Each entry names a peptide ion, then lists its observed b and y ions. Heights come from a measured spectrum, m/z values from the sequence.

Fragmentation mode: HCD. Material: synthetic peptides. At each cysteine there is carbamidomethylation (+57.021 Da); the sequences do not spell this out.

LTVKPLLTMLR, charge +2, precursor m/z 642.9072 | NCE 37
(175.119,91) (y1)
(215.139,212) (b2)
(288.203,8) (y2)
(314.207,3) (b3)
(419.243,13) (y3)
(422.260,29) (y7(2+))
(486.307,53) (y8(2+))
(520.291,39) (y4)
(633.375,60) (y5)
(746.459,59) (y6)
(843.512,1000) (y7)
(971.607,116) (y8)
(1070.675,62) (y9)
(1171.723,4) (y10)

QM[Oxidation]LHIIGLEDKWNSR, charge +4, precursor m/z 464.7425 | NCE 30
(175.119,51) (y1)
(262.151,60) (y2)
(263.626,29) (b4(2+))
(276.101,44) (b2)
(320.168,13) (b5(2+))
(345.688,90) (y5(2+))
(376.194,230) (y3)
(389.185,10) (b3)
(403.201,142) (y6(2+))
(444.242,67) (y11(3+))
(467.723,169) (y7(2+))
(489.928,128) (y12(3+))
(524.265,133) (y8(2+))
(526.244,150) (b4)
(527.623,57) (y13(3+))
(552.775,1000) (y9(2+))
(562.273,548) (y4)
(576.635,48) (y14(3+))
(609.317,312) (y10(2+))
(639.328,60) (b5)
(665.859,91) (y11(2+))
(690.368,142) (y5)
(734.389,35) (y12(2+))
(805.395,156) (y6)
(934.438,130) (y7)
(1104.543,38) (y9)

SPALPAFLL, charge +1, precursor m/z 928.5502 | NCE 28
(185.092,45) (b2)
(245.186,28) (y2)
(256.129,503) (b3)
(369.213,334) (b4)
(392.254,72) (y3)
(463.292,11) (y4)
(466.266,47) (b5)
(537.303,135) (b6)
(560.344,1000) (y5)
(673.428,104) (y6)
(684.372,264) (b7)
(797.456,191) (b8)
(841.518,11) (y8)

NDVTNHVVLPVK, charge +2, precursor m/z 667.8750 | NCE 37
(147.113,660) (y1)
(230.077,752) (b2)
(246.181,185) (y2)
(329.146,327) (b3)
(341.151,23) (b6(2+))
(343.234,1000) (y3)
(390.685,35) (b7(2+))
(396.261,78) (y7(2+))
(430.193,35) (b4)
(440.220,26) (b8(2+))
(453.282,22) (y8(2+))
(456.318,288) (y4)
(503.806,36) (y9(2+))
(553.340,30) (y10(2+))
(555.386,135) (y5)
(654.455,148) (y6)
(681.295,408) (b6)
(780.363,534) (b7)
(791.514,129) (y7)
(879.432,586) (b8)
(905.557,132) (y8)
(992.516,457) (b9)
(1006.604,211) (y9)
(1105.673,28) (y10)

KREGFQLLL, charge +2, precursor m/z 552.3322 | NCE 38
(132.102,133) (y1)
(245.186,278) (y2)
(285.203,78) (b2)
(309.672,85) (b5(2+))
(373.701,296) (b6(2+))
(414.246,36) (b3)
(430.243,396) (b7(2+))
(471.267,44) (b4)
(486.785,27) (b8(2+))
(618.336,178) (b5)
(746.394,1000) (b6)
(859.478,835) (b7)
(972.562,90) (b8)
(975.562,22) (y8)